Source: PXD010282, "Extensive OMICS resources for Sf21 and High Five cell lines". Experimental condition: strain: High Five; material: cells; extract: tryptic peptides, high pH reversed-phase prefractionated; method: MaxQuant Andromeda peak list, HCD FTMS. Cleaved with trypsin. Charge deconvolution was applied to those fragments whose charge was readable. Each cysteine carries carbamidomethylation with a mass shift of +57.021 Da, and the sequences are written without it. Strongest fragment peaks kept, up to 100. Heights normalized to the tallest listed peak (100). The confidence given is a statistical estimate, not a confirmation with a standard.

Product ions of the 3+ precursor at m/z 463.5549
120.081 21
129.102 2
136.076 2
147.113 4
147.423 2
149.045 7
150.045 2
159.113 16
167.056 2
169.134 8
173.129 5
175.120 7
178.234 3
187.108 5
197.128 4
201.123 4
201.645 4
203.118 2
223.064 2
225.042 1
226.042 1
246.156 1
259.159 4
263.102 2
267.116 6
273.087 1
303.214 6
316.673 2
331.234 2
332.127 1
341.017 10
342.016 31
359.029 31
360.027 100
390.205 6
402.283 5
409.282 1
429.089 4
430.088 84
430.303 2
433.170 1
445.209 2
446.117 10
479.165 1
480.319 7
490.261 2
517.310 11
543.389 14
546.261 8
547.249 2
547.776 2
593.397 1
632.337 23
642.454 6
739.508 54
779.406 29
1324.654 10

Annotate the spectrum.
175.120,y1
303.214,y2
402.283,y3
201.645,y3^2+
517.310,y4
259.159,y4^2+
632.337,y5
316.673,y5^2+
779.406,y6
390.205,y6^2+
490.261,y8^2+
547.776,y9^2+
433.170,b4-CH4SO
479.165,b4-H2O
546.261,b5-CH4SO
267.116,a2
120.081,imm(F)

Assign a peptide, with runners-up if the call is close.
M[Oxidation]FDSIFDDVKR
Probability: 0.99